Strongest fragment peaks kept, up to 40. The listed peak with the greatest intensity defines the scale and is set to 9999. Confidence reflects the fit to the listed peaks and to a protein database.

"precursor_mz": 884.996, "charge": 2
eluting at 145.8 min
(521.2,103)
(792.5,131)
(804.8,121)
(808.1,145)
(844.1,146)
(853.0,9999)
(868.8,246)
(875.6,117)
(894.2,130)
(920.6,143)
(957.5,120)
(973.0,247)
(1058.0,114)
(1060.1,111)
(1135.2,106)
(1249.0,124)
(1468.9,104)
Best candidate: (+229.16)-AGYSALM(+15.99)LAALTSVR [60%]
Measured neutral mass: 1767.977 Da
Ions assigned: nothing assigned

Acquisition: The biological material was derived from Homo sapiens. The sample was digested using trypsin. Run on Orbitrap Fusion, fragmented with CID. Expect fragment mass errors of up to 0.5 m/z.